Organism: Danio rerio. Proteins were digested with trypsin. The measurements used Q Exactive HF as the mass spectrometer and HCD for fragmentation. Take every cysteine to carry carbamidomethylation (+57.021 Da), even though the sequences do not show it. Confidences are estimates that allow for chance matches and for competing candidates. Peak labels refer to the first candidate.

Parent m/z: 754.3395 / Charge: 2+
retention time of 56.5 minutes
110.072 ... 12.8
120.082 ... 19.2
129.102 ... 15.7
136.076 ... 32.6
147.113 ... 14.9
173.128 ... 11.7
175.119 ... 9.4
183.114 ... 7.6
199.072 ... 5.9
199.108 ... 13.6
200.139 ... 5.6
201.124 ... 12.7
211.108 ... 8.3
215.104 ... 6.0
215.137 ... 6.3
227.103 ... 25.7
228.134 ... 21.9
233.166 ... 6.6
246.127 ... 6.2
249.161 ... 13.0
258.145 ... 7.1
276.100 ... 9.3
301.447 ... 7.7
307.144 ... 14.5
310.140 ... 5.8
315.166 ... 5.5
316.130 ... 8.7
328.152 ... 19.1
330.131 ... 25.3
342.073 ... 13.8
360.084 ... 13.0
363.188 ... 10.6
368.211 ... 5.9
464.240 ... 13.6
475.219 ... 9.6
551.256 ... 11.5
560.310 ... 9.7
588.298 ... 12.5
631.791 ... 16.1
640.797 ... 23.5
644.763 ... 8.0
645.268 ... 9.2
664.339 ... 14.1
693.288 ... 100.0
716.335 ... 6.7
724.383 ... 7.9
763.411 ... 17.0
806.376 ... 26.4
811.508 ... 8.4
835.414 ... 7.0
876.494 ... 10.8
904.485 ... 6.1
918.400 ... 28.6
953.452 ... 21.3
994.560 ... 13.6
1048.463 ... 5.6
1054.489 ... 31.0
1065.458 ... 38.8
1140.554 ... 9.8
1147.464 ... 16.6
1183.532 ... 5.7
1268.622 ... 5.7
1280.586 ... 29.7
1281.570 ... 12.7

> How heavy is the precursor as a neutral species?
(m/z − 1.00728) × 2 = 1506.664 Da.

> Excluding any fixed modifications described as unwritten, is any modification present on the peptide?
No.

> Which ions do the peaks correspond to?
* 175.119 = y1
* 716.335 = y5
* 918.400 = y7
* 1065.458 = y8
* 215.104 = b2
* 330.131 = b3
* 120.082 = F immonium
* 136.076 = Y immonium

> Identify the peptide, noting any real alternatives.
- VDDIFSDQYYSR 0.99
Likely also present: INPETFLPSSDCK, 2+, precursor 754.36. Ions: y1 147.113, b2 228.134, y2 307.144, y6 693.288, y7 806.376, y9 1054.489, y10 1183.532, y11 1280.586